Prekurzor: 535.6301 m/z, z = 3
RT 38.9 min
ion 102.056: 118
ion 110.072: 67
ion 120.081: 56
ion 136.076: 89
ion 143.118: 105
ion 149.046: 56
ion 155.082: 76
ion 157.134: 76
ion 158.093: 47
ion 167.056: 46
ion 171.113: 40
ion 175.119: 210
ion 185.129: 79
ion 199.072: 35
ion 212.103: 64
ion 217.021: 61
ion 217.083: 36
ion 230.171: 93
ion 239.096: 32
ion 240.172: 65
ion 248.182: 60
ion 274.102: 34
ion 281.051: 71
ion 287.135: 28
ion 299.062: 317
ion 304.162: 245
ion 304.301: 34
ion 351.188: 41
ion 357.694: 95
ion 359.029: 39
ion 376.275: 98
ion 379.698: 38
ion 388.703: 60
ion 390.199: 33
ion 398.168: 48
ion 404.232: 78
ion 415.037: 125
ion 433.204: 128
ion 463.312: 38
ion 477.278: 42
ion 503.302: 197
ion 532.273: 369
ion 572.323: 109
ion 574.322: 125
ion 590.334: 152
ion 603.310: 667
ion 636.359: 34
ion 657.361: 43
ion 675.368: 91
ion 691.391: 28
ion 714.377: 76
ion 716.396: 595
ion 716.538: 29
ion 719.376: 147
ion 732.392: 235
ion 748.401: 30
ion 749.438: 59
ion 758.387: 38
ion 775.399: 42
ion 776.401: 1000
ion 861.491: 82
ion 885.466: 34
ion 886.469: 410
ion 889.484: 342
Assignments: 175.119: y(1)+, 304.162: y(2)+, 433.204: y(3)+, 532.273: y(4)+, 603.310: y(5)+, 716.396: y(6)+, 404.232: b(2)+, 503.302: b(3)+, 590.334: b(4)+, 719.376: b(5)+, 776.401: b(6)+, 889.484: b(7)+, 158.093: y(1)-NH3+, 287.135: y(2)-NH3+, 572.323: b(4)-H2O+, 758.387: b(6)-H2O+, 748.401: a(6)+, 861.491: a(7)+, 143.118: int GI-CO, 157.134: int LA-CO, 171.113: int GI, 185.129: int LA, 199.072: int SE-H2O, 217.083: int SE, 274.102: int SEG, 102.056: imm E, 230.171: cleaved tag
Proposed sequence: [TMT6plex]-SSVSEGILAVEER
Match probability: 99%
Modifications: a TMT 6/10/11-plex tag on the N-terminus
Error: +4.0 ppm
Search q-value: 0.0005
Observed mass: 1603.868 Da
Order not fixed by the main ion series: S1-S2

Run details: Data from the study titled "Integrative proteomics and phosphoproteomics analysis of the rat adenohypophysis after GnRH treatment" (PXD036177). The biological material was derived from Rattus norvegicus. Conditions of this sample: material: adenohypophysis; multiplexed conditions: negative control and GnRH (gonadorelin) treated. The peptides result from digestion with trypsin. Instrument: Q Exactive HF; fragmentation: HCD.